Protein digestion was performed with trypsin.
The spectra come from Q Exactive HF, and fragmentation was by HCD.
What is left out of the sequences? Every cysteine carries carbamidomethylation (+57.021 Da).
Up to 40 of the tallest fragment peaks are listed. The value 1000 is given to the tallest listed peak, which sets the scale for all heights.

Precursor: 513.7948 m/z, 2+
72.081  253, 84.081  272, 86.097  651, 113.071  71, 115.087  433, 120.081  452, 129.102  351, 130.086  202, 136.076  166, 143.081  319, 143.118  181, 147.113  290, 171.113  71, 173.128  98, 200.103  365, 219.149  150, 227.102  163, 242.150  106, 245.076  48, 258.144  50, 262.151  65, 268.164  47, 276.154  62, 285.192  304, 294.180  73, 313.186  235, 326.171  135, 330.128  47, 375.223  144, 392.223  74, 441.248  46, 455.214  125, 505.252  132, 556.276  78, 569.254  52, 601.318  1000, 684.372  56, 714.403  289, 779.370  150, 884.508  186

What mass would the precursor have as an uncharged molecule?
Neutral mass = 2 × (m/z − 1.00728) = 1025.575 Da.

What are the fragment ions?
147.113 -> y1 +K | 276.154 -> y2 +E | 375.223 -> y3 +V | 601.318 -> y5 +PE | 714.403 -> y6 +I | 884.508 -> y8 +GL | 143.081 -> b2 +AA | 200.103 -> b3 +G | 313.186 -> b4 +L | 129.102 -> y1-18 | 130.086 -> y1-17 | 258.144 -> y2-18 | 115.087 -> a2 | 285.192 -> a4 | 143.118 -> GL-28 internal | 171.113 -> GL internal | 227.102 -> PE internal | 242.150 -> AGL internal | 326.171 -> PEV internal | 455.214 -> PEVE internal | 72.081 -> V immonium | 84.081 -> K-17 immonium | 86.097 -> L/I immonium

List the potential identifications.
AAGLIPEVEK
Confidence: very high, 99%

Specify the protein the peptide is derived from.
Mce family protein (PBR_1646, D8DVN8), residues 139 to 148.

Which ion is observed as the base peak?
The peak at m/z 601.318 comes from y5, that is, the last 5 residues (PEVEK), charge 1+.

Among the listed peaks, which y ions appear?
y1, y2, y3, y5, y6 and y8.